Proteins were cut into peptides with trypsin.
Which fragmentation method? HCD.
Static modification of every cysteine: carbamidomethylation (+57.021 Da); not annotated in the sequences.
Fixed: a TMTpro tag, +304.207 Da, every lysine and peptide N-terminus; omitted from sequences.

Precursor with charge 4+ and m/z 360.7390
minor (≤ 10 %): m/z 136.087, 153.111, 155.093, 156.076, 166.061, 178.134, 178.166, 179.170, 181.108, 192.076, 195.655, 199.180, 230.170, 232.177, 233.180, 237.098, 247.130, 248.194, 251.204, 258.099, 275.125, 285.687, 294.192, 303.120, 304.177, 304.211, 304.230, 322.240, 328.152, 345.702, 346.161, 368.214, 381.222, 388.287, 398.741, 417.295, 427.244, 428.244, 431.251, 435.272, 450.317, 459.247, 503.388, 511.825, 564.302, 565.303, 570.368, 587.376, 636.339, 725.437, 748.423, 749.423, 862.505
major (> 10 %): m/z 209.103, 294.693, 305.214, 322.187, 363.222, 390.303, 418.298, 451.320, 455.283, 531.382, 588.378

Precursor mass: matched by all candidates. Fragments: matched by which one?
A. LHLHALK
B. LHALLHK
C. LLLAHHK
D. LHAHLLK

It's C: LLLAHHK. How many b and y ions match? 3 for A, 5 for B, 10 for C and 3 for D.

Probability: 0.99
What each peak is: internal AH-CO (181.108) | internal AH (209.103) | internal HH-CO (247.130) | internal HH (275.125) | y2^2 (294.693) | tag ion (305.214) | internal LAH (322.187) | internal AHH (346.161) | y3^2 (363.222) | a1 (390.303) | y4^2 (398.741) | b1 (418.298) | internal LLAH (435.272) | y1 (451.320) | y5^2 (455.283) | internal LAHH (459.247) | a2 (503.388) | y6^2 (511.825) | b2 (531.382) | y2-H2O (570.368) | y2 (588.378) | y3 (725.437)